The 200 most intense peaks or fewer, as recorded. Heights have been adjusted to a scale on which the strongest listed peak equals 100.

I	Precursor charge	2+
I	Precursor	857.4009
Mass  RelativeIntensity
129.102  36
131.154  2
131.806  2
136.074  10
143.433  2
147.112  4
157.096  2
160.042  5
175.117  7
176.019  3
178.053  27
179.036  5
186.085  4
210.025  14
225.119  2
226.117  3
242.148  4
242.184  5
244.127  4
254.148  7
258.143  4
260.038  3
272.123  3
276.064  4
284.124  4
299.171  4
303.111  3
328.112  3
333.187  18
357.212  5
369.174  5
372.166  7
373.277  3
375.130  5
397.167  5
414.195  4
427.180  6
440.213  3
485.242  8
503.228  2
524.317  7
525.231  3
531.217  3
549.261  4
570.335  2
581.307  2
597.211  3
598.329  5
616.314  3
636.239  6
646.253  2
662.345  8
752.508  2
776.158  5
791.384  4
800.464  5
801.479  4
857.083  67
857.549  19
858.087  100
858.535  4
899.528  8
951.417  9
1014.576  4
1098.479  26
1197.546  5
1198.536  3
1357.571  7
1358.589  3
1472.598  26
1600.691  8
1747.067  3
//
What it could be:
* IKDC[Carbamidomethyl]VFC[Carbamidomethyl]ELTDSAR - firm, 99%
Mods: carbamidomethylation on C4 and carbamidomethylation on C7
Molecular formula: C71H116N20O25S2
Precursor error: +0.6 ppm
Matched intensity: 23%
Cleavages seen: 11 of 13
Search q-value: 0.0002
Protein: Sperm acrosome membrane-associated protein 4 (Spaca4, Q80ZQ0)
Species: Mus musculus
Precursor neutral mass: 1712.787 Da
Stretches of unproven order: T10-D11, S12-A13
Fragment matches:
- y9, 1098.479
- y12, 1472.598
- y3, 333.187
- y8, 951.417
- y13, 1600.691
- y6, 662.345
- y1, 175.117
- y11, 1357.571
- b3, 357.212
- y10, 1197.546
- DC[Carbamidomethyl]V internal, 375.130
- b2, 242.184
- y7, 791.384
- y5, 549.261
- b5, 616.314
- KDC[Carbamidomethyl]V internal, 503.228

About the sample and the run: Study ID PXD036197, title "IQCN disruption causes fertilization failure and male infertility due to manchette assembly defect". Species: Mus musculus. Experimental condition: strain: C57BL/6J; material: testis; time: 8 weeks of age; extract: calmodulin immunoprecipitation eluate. Proteins were proteolysed with trypsin. Instrument of acquisition: Q Exactive HF. The software merged each recognised isotope cluster into one peak at charge 1.